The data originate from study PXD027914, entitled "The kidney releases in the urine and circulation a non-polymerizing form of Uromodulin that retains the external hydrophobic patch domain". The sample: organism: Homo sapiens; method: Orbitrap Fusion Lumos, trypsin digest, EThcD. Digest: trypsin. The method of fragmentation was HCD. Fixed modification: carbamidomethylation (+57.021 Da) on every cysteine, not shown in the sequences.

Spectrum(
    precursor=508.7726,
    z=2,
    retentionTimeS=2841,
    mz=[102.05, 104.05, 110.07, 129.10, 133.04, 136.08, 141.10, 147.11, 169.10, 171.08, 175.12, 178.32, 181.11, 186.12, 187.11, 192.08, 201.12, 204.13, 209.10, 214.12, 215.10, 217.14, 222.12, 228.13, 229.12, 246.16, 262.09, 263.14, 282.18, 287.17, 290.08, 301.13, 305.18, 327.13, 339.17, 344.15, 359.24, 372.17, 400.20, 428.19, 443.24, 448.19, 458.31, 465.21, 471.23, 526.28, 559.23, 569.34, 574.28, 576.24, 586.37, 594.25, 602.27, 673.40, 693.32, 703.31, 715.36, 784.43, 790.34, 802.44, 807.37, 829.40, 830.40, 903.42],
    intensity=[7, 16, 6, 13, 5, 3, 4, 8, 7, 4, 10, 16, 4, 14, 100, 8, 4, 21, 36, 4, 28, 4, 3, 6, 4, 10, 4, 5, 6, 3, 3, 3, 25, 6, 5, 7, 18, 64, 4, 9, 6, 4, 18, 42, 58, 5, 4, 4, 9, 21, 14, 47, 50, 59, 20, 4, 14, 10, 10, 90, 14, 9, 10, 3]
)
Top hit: DVESQVLAR (prob. 99%)
Monoisotopic mass: 1015.5298 Da
Precursor mass error: +0.8 ppm
Share of listed intensity explained: 37%
Cleavages seen: 7 of 8
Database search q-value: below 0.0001
Neutral mass: 1015.531 Da
Order not shown by the fragments: D1-V2
Annotation: 102.05 [immonium E], 175.12 [y1], 187.11 [a2], 215.10 [b2], 246.16 [y2], 344.15 [b3], 359.24 [y3], 458.31 [y4], 559.23 [b5], 569.34 [y5-NH3], 586.37 [y5], 673.40 [y6], 784.43 [y7-H2O], 802.44 [y7]
Probably co-isolated: AHYVMLNVECTGK (3+, m/z 507.91): 147.11 [y1], 204.13 [y2], 209.10 [b2], 305.18 [y3], 372.17 [b3], 465.21 [y4], 471.23 [b4], 594.25 [y5], 602.27 [b5], 693.32 [y6], 715.36 [b6], 807.37 [y7], 829.40 [b7]